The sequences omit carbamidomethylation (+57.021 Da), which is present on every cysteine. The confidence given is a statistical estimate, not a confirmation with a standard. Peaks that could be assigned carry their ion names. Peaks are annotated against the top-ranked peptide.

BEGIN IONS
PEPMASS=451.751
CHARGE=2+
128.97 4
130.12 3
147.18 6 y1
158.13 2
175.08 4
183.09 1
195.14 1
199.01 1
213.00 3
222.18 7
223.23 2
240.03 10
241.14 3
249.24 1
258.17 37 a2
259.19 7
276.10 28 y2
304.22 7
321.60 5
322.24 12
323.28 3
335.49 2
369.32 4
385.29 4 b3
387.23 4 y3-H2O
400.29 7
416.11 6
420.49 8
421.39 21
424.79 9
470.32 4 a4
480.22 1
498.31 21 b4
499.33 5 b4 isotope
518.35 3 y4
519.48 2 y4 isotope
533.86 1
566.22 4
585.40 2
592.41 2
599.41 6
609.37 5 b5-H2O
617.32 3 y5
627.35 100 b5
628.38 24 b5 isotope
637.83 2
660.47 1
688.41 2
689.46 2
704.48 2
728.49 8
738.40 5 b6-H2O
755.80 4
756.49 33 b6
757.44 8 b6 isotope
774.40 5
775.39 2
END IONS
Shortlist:
- (ac)-RSVIEEK (85%)
- another sequence or form (15%)
Modifications: acetylation on the N-terminus | Elemental formula: C38H67N11O14 | Bond coverage: 5 of 6 | From protein: DNA topoisomerase 4 subunit A (parC, Q45066)

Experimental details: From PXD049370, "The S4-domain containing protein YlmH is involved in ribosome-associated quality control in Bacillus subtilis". The sample material stems from Bacillus subtilis subsp. subtilis str. 168. Conditions of this sample: strain: 168; material: cells; medium: LB; extract: anti-FLAG affinity pull-down, in-gel tryptic digest. The digest was prepared with trypsin. The data come from Q Exactive Plus. Expect fragment mass errors of up to 0.5 m/z.